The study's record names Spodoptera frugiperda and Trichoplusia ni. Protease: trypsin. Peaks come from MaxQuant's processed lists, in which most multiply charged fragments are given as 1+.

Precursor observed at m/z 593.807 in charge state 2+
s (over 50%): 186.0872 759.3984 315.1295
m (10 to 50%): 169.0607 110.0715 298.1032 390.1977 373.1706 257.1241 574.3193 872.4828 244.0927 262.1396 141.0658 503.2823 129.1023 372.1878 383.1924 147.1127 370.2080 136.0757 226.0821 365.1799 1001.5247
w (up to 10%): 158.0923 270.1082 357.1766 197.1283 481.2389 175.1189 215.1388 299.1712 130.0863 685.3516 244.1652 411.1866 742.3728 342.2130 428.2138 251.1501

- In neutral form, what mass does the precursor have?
  With 1.00728 as the proton mass, (m/z − 1.00728) × 2 = 1185.599 Da.

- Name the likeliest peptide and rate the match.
  1) ANELGQAIQDK (prob. 0.99)

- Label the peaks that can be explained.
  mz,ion
129.1023,y1-H2O
130.0863,y1-NH3
147.1127,y1
158.0923,a2
169.0607,b2-NH3
186.0872,b2
226.0821,internal-NE-H2O
244.0927,internal-NE
257.1241,internal-GQA
262.1396,y2
298.1032,b3-NH3
299.1712,internal-LGQ
315.1295,b3
357.1766,internal-NEL
370.2080,internal-LGQA
372.1878,y3-H2O
373.1706,y3-NH3
390.1977,y3
411.1866,b4-NH3
428.2138,b4
503.2823,y4
574.3193,y5
685.3516,y6-NH3
742.3728,y7-NH3
759.3984,y7
872.4828,y8
1001.5247,y9

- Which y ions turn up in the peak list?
  y1, y2, y3, y4, y5, y7, y8 and y9.

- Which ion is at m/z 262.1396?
  m/z 262.1396 is assigned as y2, that is, the last 2 residues (DK), charge 1+.